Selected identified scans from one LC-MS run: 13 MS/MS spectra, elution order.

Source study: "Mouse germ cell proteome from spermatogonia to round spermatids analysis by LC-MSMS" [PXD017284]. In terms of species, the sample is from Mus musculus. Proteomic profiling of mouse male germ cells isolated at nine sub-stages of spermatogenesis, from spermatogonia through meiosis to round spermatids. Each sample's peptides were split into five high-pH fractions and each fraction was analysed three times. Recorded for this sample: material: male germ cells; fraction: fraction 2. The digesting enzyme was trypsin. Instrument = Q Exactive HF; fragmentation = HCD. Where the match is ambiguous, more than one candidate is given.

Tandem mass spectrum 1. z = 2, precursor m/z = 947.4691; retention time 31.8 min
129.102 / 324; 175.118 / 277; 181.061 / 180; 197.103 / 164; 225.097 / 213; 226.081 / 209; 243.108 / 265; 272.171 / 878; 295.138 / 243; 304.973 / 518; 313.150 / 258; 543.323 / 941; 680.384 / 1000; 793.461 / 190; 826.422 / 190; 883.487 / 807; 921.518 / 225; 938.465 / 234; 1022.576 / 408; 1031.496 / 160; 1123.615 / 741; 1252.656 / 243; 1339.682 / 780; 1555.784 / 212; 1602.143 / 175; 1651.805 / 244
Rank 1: QNPSQSETTQLHGTLPR, high, 85% or QNPSQSETTQLHGTIPR, very low, 15%
Mass error: -5.5 ppm | Backbone bonds with an ion: 11 of 16 | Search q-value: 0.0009 | Order not fixed by the main ion series: Q1-N2, P3-Q5, G13-L15
Fragment annotation, taking the likeliest candidate: 175.118 = y1, 225.097 = b2-H2O, 226.081 = b2-NH3, 243.108 = b2, 272.171 = y2, 295.138 = int. PSQ-H2O, 313.150 = int. PSQ, 543.323 = y5, 680.384 = y6, 793.461 = y7, 826.422 = y15 2+, 921.518 = y8, 938.465 = p-H2O 2+, 1022.576 = y9, 1123.615 = y10, 1252.656 = y11, 1339.682 = y12, 1651.805 = y15

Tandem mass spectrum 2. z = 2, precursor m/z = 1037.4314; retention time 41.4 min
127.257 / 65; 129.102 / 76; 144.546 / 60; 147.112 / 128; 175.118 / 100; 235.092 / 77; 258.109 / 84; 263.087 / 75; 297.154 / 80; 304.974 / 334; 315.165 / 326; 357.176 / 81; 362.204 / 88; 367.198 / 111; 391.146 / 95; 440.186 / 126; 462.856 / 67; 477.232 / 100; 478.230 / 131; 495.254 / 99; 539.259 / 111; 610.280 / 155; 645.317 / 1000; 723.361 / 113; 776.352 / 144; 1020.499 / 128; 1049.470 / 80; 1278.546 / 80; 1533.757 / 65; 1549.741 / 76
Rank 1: MMQEQM(+15.99)TGAAMAMPADTNK isolated at M+1, high, 85% or anything else, very low, 15%
Backbone bonds with an ion: 8 of 18 | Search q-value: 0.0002 | Order not fixed by the main ion series: E4-A9, A10-A12, P14-A15, T17-N18
Fragment annotation: 129.102 = y1-H2O, 147.112 = y1, 235.092 = a2, 258.109 = int. QE, 263.087 = b2, 362.204 = y3, 391.146 = b3, 477.232 = y4, 645.317 = y6, 776.352 = y7, 1049.470 = y10

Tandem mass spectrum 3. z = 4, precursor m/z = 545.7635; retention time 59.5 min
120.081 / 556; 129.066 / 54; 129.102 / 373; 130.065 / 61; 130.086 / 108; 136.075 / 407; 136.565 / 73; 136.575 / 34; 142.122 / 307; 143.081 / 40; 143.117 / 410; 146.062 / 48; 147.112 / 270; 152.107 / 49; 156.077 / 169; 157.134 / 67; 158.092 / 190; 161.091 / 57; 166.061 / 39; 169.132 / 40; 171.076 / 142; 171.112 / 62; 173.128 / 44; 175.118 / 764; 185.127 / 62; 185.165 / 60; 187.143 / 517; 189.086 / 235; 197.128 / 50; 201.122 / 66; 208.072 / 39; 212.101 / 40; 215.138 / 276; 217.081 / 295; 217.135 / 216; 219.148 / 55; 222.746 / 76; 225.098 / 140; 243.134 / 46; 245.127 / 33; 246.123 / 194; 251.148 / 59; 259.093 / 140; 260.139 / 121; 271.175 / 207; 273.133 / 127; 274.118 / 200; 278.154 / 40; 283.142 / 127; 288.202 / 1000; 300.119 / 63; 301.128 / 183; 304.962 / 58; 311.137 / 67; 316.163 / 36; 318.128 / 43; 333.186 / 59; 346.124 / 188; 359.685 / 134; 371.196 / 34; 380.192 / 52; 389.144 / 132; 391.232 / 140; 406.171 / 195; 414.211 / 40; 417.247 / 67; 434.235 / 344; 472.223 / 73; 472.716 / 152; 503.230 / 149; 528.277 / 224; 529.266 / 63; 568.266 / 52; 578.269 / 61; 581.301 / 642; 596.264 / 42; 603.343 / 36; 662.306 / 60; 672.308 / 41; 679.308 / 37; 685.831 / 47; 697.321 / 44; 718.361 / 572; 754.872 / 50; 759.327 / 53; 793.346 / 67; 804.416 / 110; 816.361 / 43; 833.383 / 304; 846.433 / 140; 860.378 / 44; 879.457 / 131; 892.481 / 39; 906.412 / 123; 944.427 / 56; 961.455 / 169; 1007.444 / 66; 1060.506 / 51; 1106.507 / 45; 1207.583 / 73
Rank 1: ITSEELHYFVQN(+0.98)HFTSAR, very high, 99%
Mass error: -3.9 ppm | Backbone bonds with an ion: 11 of 17 | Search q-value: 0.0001 | Order not fixed by the main ion series: I1-T2, S3-H7, S16-A17
Fragment annotation: 120.081 = imm F, 136.075 = imm Y, 158.092 = y1-NH3, 175.118 = y1, 187.143 = a2, 197.128 = b2-H2O, 215.138 = b2, 300.119 = int. TSE-H2O, 316.163 = y3-NH3, 318.128 = int. TSE, 333.186 = y3, 346.124 = int. SEE, 359.685 = y6 2+, 380.192 = int. ELH, 414.211 = int. LHY, 434.235 = y4, 472.223 = y8-H2O 2+, 472.716 = y8-NH3 2+, 581.301 = y5, 685.831 = y11 2+, 718.361 = y6, 816.361 = y7-NH3, 833.383 = y7, 944.427 = y8-NH3, 961.455 = y8, 1060.506 = y9, 1207.583 = y10

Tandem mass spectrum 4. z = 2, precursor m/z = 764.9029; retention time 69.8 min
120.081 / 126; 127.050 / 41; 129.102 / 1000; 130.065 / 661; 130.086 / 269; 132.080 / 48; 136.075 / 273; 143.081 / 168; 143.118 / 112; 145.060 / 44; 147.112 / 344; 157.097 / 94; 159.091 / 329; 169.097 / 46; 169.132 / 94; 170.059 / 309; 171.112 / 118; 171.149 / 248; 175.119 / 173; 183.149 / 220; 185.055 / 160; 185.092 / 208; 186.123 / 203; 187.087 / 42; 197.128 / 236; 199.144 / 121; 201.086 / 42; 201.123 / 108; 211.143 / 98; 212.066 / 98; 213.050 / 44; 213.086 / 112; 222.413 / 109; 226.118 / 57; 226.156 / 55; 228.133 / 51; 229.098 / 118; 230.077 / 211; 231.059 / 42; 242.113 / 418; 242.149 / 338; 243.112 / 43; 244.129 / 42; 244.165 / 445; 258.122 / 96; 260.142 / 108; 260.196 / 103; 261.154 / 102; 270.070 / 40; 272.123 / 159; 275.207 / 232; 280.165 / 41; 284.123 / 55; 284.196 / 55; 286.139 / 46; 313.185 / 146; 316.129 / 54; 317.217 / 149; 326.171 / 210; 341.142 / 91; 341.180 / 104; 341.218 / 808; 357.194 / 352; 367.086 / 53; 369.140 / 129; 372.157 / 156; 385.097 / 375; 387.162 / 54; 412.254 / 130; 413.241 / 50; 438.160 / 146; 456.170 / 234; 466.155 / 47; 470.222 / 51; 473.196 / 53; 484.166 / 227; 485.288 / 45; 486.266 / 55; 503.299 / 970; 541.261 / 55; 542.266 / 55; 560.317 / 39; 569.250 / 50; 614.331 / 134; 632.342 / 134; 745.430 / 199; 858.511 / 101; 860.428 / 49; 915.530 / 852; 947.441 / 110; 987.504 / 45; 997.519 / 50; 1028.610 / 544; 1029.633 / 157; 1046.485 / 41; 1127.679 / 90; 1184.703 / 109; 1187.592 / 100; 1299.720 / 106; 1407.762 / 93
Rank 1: DNN(+0.98)GVIGLLEPMKK, very high, 98%
Mass error: -3.6 ppm | Backbone bonds with an ion: 11 of 13 | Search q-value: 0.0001 | Order not fixed by the main ion series: D1-N2, P11-M12
Fragment annotation: 129.102 = y1-H2O, 130.086 = y1-NH3, 147.112 = y1, 212.066 = b2-H2O, 213.050 = b2-NH3, 230.077 = b2, 272.123 = int. N(+0.98)GV, 275.207 = y2, 284.196 = int. IGL, 357.194 = int. PMK, 385.097 = b4-NH3, 413.241 = int. GLLE, 484.166 = b5-NH3, 485.288 = y4-H2O, 503.299 = y4, 614.331 = y5-H2O, 632.342 = y5, 745.430 = y6, 858.511 = y7, 915.530 = y8, 1028.610 = y9, 1127.679 = y10, 1184.703 = y11, 1299.720 = y12

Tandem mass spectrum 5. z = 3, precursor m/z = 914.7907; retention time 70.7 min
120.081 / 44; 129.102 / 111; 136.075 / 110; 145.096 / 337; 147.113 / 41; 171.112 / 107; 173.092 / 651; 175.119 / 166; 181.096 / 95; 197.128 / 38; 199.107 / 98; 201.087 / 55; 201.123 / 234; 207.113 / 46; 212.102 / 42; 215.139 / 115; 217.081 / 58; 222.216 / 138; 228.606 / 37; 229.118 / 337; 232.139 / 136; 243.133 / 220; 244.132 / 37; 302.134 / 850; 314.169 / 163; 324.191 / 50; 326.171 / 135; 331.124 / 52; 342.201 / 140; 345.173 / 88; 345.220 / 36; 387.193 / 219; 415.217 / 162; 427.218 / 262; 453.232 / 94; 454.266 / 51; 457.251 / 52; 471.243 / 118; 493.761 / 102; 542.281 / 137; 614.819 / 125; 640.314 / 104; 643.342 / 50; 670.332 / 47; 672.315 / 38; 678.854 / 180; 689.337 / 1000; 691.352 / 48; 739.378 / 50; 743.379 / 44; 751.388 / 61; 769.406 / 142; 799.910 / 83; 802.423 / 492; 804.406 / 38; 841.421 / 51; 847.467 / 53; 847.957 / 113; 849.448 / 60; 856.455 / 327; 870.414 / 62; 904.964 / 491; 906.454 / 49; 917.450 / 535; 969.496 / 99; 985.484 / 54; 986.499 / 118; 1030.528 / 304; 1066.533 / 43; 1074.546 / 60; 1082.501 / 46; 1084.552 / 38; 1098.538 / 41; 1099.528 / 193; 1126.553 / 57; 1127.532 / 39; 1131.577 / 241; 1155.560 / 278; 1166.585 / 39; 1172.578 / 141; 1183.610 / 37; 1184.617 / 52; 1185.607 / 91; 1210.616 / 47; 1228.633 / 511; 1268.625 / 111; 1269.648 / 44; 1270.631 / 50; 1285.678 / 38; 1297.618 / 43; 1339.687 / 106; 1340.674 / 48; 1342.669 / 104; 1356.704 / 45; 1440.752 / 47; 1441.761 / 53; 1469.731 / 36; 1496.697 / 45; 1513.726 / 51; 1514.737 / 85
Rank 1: TAELPLDKESVSENPTLDLPC(+57.02)SIGR isolated at M+1, very high, 99%
Backbone bonds with an ion: 16 of 24 | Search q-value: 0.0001 | Order not fixed by the main ion series: T1-A2, P5-S10, S12-E13, P20-C21
Fragment annotation: 145.096 = a2, 171.112 = int. IG, 173.092 = b2, 175.119 = y1, 181.096 = int. PT-H2O, 197.128 = int. TL-H2O, 199.107 = int. PT, 201.087 = int. AE, 201.123 = int. SI, 212.102 = int. NP, 215.139 = int. TL, 217.081 = int. ES, 229.118 = int. LD, 232.139 = y2, 243.133 = int. EL, 302.134 = b3, 314.169 = int. AEL, 326.171 = int. PLD, 331.124 = int. SEN, 342.201 = int. LDL, 345.173 = y6 2+, 345.220 = y3, 415.217 = b4, 427.218 = int. PTLD, 454.266 = int. PLDK, 614.819 = y11 2+, 672.315 = y6-NH3, 689.337 = y6, 691.352 = b13-H2O 2+, 802.423 = y7, 917.450 = y8, 1030.528 = y9, 1066.533 = b10-H2O, 1084.552 = b10, 1131.577 = y10, 1155.560 = b21 2+, 1166.585 = b11-NH3, 1183.610 = b11, 1184.617 = b11 13C, 1210.616 = y11-H2O, 1228.633 = y11, 1342.669 = y12, 1496.697 = b14-NH3, 1513.726 = b14, 1514.737 = b14 13C

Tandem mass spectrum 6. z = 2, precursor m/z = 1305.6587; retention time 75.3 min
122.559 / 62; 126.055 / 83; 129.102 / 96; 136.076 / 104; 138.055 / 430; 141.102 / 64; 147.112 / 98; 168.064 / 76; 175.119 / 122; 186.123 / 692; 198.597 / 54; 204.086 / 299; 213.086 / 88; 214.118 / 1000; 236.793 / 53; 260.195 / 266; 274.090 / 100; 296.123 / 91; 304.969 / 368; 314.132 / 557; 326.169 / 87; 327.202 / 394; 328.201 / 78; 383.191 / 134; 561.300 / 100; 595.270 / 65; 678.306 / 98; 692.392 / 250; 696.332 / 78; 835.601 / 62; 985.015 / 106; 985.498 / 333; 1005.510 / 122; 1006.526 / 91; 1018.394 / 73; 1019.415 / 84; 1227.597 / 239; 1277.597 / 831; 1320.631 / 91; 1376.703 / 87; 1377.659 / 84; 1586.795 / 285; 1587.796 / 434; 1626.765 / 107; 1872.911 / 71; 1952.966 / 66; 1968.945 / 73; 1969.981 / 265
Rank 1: NVIPDTPPSTPLVPSQTSSEWDIK isolated at M+2, high, 90%
Backbone bonds with an ion: 7 of 23 | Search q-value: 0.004 | Order not fixed by the main ion series: N1-V2, P4-T10, P11-V13, P14-E20, W21-D22
Fragment annotation: 129.102 = y1-H2O, 147.112 = y1, 186.123 = a2, 214.118 = b2, 260.195 = y2, 296.123 = int. PDT-H2O, 314.132 = int. PDT, 326.169 = int. IPD, 327.202 = b3, 383.191 = int. TPPS, 561.300 = y4, 595.270 = int. PDTPPS, 1277.597 = y11, 1586.795 = y14, 1587.796 = y14 13C

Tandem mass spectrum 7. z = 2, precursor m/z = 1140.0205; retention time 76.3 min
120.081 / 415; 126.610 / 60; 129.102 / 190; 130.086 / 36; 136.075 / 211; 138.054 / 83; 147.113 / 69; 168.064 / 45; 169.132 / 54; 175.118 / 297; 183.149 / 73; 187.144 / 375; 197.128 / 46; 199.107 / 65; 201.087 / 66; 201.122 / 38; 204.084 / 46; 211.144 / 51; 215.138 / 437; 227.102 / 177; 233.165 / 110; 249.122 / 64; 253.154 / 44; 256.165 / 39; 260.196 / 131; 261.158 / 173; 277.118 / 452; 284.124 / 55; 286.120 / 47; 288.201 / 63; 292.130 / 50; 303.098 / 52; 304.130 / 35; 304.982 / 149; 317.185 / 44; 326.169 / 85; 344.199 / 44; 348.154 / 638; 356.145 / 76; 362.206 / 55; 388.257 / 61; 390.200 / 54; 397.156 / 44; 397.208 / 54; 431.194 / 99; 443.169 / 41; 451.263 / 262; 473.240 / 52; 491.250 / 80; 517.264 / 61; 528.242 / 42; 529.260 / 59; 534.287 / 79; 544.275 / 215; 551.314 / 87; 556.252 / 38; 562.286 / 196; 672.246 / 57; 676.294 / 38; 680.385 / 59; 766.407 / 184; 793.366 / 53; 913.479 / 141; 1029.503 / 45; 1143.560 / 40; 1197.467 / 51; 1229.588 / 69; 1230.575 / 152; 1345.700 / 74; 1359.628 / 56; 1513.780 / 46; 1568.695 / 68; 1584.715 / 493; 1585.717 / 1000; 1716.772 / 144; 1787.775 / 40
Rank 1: TLFEAMPEESNDFSQYQLK isolated at M+2, high, 90% or TLFEAMPEESN(+0.98)DFSQYQLK isolated at M+1, very low, 10%
Backbone bonds with an ion: 12 of 18 | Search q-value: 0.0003 | Order not fixed by the main ion series: T1-L2, P7-E9, S10-D12, S14-Q15
Fragment annotation, taking the likeliest candidate: 120.081 = imm F, 129.102 = y1-H2O, 130.086 = y1-NH3, 136.075 = imm Y, 147.113 = y1, 187.144 = a2, 197.128 = b2-H2O, 215.138 = b2, 260.196 = y2, 344.199 = b3-H2O, 348.154 = int. FEA, 356.145 = int. PEE, 362.206 = b3, 388.257 = y3, 390.200 = int. LFE, 473.240 = b4-H2O, 491.250 = b4, 534.287 = y4-NH3, 544.275 = b5-H2O, 551.314 = y4, 562.286 = b5, 672.246 = int. PEESND, 766.407 = y6, 913.479 = y7, 1229.588 = y10, 1584.715 = y13, 1585.717 = y13 13C

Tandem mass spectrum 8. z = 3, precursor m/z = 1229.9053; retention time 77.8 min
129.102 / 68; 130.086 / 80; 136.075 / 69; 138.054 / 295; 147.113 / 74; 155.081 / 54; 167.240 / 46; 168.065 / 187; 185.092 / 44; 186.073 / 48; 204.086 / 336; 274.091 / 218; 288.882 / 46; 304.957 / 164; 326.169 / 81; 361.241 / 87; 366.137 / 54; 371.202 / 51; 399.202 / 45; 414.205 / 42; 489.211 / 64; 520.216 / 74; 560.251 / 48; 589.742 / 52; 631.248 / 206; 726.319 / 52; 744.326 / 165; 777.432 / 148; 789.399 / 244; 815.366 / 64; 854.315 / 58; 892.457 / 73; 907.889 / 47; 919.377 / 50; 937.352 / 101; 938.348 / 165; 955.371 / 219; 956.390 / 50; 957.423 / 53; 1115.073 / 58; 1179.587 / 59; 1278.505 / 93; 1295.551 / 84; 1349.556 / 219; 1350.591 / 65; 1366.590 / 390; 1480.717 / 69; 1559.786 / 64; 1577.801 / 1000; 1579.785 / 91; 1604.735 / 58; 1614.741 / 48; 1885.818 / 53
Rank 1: QSENHEETPGSVAPSASC(+57.02)QLPGPFSSLDSSIETLK isolated at M+1, high, 90%
Backbone bonds with an ion: 11 of 34 | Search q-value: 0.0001 | Order not fixed by the main ion series: Q1-N4, H5-E7, P9-V12, P14-L20, P21-F24, S25-L27, S29-E32, T33-L34
Fragment annotation: 129.102 = y1-H2O, 130.086 = y1-NH3, 147.113 = y1, 155.081 = int. PG, 185.092 = int. PS, 361.241 = y3, 399.202 = int. PGPF, 489.211 = int. SC(+57.02)QL, 589.742 = b11-H2O 2+, 631.248 = int. PSASC(+57.02)Q, 777.432 = y7, 789.399 = y15 2+, 854.315 = b7, 892.457 = y8, 937.352 = b8-H2O, 938.348 = b8-NH3, 955.371 = b8, 1179.587 = y11, 1278.505 = b12-NH3, 1295.551 = b12, 1349.556 = b13-NH3, 1366.590 = b13, 1559.786 = y15-H2O, 1577.801 = y15, 1614.741 = y31 2+

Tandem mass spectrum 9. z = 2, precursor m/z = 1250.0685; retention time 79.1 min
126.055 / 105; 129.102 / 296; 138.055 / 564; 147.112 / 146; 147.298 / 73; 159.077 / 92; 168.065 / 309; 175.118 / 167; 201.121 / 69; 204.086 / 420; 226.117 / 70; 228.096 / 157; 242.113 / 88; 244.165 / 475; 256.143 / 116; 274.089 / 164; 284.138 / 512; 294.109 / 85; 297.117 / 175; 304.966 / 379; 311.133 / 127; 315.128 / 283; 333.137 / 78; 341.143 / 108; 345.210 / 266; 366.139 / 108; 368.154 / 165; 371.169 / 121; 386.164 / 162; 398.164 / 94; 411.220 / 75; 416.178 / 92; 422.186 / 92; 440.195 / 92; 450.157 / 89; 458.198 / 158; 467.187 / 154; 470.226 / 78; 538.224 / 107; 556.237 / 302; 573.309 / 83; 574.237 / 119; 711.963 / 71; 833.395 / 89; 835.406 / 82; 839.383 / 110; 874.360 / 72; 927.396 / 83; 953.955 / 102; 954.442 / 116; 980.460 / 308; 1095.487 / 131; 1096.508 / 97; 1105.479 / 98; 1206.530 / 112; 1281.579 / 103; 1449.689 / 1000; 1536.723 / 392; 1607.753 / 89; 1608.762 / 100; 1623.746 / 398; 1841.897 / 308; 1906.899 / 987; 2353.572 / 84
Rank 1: ASSSASTPWSSPASVDFMEEVTPK isolated at M+1, very high, 99%
Backbone bonds with an ion: 13 of 23 | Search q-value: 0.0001 | Order not fixed by the main ion series: A1-S2, A5-T7, P8-W9, P12-A13, S14-V15, M18-V21
Fragment annotation: 129.102 = y1-H2O, 147.112 = y1, 159.077 = b2, 201.121 = int. VT, 228.096 = b3-H2O, 244.165 = y2, 256.143 = int. PW-CO, 284.138 = int. PW, 315.128 = b4-H2O, 333.137 = b4, 345.210 = y3, 371.169 = int. PWS, 386.164 = b5-H2O, 458.198 = int. PWSS, 470.226 = int. PASVD, 574.237 = b7-H2O, 833.395 = y7, 953.955 = y17 2+, 980.460 = y8, 1095.487 = y9, 1281.579 = y11, 1449.689 = y13, 1536.723 = y14, 1623.746 = y15, 1906.899 = y17

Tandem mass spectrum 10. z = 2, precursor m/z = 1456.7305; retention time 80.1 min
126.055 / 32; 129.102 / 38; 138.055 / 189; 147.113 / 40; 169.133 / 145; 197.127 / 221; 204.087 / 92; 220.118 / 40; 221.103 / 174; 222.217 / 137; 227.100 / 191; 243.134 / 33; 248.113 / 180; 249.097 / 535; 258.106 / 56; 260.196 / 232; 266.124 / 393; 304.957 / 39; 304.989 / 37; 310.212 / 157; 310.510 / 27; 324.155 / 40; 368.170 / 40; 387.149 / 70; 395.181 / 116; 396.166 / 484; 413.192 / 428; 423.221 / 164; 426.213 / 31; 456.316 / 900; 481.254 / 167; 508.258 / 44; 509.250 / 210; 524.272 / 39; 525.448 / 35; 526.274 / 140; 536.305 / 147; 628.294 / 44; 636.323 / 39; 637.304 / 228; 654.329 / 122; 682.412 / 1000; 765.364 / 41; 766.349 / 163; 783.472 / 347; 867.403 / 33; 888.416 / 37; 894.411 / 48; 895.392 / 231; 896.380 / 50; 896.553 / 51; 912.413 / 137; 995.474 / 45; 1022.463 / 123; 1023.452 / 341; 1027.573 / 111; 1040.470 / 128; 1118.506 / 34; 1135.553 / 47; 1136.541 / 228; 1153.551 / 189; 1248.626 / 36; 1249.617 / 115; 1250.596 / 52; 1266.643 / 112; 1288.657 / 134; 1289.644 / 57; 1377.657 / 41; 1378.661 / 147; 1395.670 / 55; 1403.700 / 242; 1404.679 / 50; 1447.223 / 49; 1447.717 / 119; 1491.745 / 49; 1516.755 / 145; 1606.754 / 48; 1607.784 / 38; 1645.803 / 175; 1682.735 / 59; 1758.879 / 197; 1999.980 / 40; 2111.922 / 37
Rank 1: QHFIQEEQILEIDC(+57.02)TMLTPEPVLK isolated at M+1, very high, 99%
Backbone bonds with an ion: 18 of 23 | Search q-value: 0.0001 | Order not fixed by the main ion series: Q1-H2, C14-T15, P19-E20, P21-V22
Fragment annotation: 129.102 = y1-H2O, 147.113 = y1, 169.133 = int. PV-CO, 197.127 = int. PV, 227.100 = int. PE, 243.134 = int. LE, 248.113 = b2-H2O, 249.097 = b2-NH3, 258.106 = int. QE, 260.196 = y2, 266.124 = b2, 310.212 = int. PVL, 324.155 = int. PEP, 387.149 = int. QEE, 395.181 = b3-H2O, 396.166 = b3-NH3, 413.192 = b3, 423.221 = int. PEPV, 456.316 = y4, 508.258 = b4-H2O, 509.250 = b4-NH3, 526.274 = b4, 536.305 = int. PEPVL, 636.323 = b5-H2O, 637.304 = b5-NH3, 654.329 = b5, 682.412 = y6, 765.364 = b6-H2O, 766.349 = b6-NH3, 783.472 = y7, 894.411 = b7-H2O, 895.392 = b7-NH3, 896.553 = y8, 912.413 = b7, 1022.463 = b8-H2O, 1023.452 = b8-NH3, 1027.573 = y9, 1040.470 = b8, 1135.553 = b9-H2O, 1136.541 = b9-NH3, 1153.551 = b9, 1248.626 = b10-H2O, 1249.617 = b10-NH3, 1266.643 = b10, 1288.657 = y11, 1377.657 = b11-H2O, 1378.661 = b11-NH3, 1395.670 = b11, 1403.700 = y12, 1447.223 = p-H2O 2+, 1447.717 = p-NH3 2+, 1491.745 = b12-NH3, 1516.755 = y13, 1606.754 = b13-NH3, 1645.803 = y14, 1758.879 = y15

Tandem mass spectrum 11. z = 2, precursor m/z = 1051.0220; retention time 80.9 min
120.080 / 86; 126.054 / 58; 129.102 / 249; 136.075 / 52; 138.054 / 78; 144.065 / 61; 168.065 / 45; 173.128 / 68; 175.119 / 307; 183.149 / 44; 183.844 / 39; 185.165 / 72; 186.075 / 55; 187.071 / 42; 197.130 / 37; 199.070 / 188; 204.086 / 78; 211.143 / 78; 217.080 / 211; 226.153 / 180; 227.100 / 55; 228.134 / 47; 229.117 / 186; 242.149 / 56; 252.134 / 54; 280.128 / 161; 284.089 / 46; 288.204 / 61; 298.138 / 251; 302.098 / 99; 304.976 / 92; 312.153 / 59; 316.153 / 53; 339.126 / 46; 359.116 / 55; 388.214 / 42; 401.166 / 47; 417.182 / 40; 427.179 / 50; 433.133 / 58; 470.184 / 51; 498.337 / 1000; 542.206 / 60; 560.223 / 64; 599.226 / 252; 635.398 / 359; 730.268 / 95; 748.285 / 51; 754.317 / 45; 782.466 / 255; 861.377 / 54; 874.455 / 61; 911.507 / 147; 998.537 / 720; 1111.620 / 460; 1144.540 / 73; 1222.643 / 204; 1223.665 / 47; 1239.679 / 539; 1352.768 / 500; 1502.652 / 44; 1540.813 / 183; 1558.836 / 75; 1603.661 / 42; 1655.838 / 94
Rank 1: ESVEDGMLQLSEFHPLLR isolated at M+1, very high, 99%
Backbone bonds with an ion: 14 of 17 | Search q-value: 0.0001 | Order not fixed by the main ion series: E1-S2, G6-M7, P15-L16
Fragment annotation: 120.080 = imm F, 175.119 = y1, 183.149 = int. PL-CO, 199.070 = b2-H2O, 211.143 = int. PL, 217.080 = b2, 229.117 = int. VE, 242.149 = int. LQ, 284.089 = int. EDG-H2O, 288.204 = y2, 298.138 = b3-H2O, 302.098 = int. EDG, 316.153 = b3, 401.166 = int. VEDG, 417.182 = int. DGML, 427.179 = b4-H2O, 498.337 = y4, 542.206 = b5-H2O, 560.223 = b5, 599.226 = b6-H2O, 635.398 = y5, 730.268 = b7-H2O, 748.285 = b7, 782.466 = y6, 861.377 = b8, 911.507 = y7, 998.537 = y8, 1111.620 = y9, 1222.643 = y10-NH3, 1239.679 = y10, 1352.768 = y11, 1540.813 = y13, 1655.838 = y14

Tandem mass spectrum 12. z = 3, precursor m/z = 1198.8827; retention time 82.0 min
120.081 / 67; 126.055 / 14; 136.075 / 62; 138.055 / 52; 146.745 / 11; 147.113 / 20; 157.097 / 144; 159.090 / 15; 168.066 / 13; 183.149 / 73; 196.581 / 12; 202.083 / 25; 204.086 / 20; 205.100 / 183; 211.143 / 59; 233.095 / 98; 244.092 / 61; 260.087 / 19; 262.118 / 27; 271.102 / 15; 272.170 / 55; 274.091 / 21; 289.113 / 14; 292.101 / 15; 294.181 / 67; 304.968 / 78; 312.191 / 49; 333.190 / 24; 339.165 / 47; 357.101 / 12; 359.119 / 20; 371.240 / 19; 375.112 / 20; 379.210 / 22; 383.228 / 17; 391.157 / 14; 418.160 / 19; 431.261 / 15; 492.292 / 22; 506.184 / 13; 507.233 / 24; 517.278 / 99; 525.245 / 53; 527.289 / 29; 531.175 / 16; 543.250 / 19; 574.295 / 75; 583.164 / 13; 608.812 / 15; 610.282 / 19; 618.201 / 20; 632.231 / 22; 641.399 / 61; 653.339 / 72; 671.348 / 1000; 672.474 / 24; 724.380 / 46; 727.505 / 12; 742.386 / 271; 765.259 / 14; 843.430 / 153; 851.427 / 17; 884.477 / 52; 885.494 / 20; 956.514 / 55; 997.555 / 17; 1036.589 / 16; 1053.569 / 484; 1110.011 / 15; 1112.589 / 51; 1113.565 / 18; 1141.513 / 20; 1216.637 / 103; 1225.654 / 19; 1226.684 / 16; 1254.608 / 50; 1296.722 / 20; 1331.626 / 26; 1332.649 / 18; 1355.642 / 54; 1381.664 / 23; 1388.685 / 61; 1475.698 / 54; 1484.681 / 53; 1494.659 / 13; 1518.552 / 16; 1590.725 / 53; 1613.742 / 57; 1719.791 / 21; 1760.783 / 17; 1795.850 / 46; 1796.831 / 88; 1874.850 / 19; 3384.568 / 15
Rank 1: TMSNSEIIQHLTEEFNEDSGDYPLTAPGPSWK isolated at M+1, very high, 99%
Backbone bonds with an ion: 21 of 31 | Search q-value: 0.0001 | Order not fixed by the main ion series: T1-M2, S3-H10, G20-D21, P29-S30
Fragment annotation: 120.081 = imm F, 136.075 = imm Y, 147.113 = y1, 159.090 = imm W, 183.149 = int. PL-CO, 202.083 = int. SN, 205.100 = a2, 211.143 = int. PL, 233.095 = b2, 244.092 = int. NE, 260.087 = int. DSG, 262.118 = int. FN, 271.102 = int. SNS-H2O, 289.113 = int. SNS, 294.181 = int. PLT-H2O, 312.191 = int. PLT, 333.190 = y2, 339.165 = int. PGPS, 359.119 = int. NED, 375.112 = int. DSGD, 383.228 = int. PLTA, 391.157 = int. EFN, 492.292 = int. IIQH, 506.184 = int. FNED, 517.278 = y4, 525.245 = int. PGPSW, 527.289 = y10 2+, 574.295 = y5, 608.812 = y11 2+, 632.231 = b6-H2O, 653.339 = y6-H2O, 671.348 = y6, 724.380 = y7-H2O, 742.386 = y7, 843.430 = y8, 956.514 = y9, 1053.569 = y10, 1141.513 = b10, 1216.637 = y11, 1254.608 = b11, 1355.642 = b12, 1388.685 = y13, 1475.698 = y14, 1484.681 = b13, 1590.725 = y15, 1613.742 = b14, 1719.791 = y16, 1760.783 = b15, 1874.850 = b16

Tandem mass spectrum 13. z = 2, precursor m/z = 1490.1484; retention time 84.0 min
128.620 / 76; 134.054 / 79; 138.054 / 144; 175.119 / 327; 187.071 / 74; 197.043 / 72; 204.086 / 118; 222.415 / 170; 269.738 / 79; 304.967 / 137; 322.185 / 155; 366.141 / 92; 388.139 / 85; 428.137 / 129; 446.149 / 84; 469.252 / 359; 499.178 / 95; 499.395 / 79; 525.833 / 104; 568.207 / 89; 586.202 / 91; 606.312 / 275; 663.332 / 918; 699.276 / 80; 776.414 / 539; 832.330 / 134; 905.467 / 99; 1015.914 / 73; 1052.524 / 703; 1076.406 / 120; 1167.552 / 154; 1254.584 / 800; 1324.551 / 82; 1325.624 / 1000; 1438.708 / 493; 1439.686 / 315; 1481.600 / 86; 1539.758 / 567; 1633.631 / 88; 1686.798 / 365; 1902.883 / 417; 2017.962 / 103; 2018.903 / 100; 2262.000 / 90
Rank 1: ASGDGESLDEDSEFTLASDFEIGHFFR isolated at M+1, very high, 99%
Backbone bonds with an ion: 19 of 26 | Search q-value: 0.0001 | Order not fixed by the main ion series: A1-G5, E6-L8, S12-E13
Fragment annotation: 175.119 = y1, 187.071 = int. GE, 322.185 = y2, 388.139 = b5, 469.252 = y3, 499.178 = b6-H2O, 586.202 = b7-H2O, 606.312 = y4, 663.332 = y5, 776.414 = y6, 832.330 = b9, 905.467 = y7, 1052.524 = y8, 1076.406 = b11, 1167.552 = y9, 1254.584 = y10, 1325.624 = y11, 1438.708 = y12, 1539.758 = y13, 1686.798 = y14, 1902.883 = y16, 2017.962 = y17, 2262.000 = y19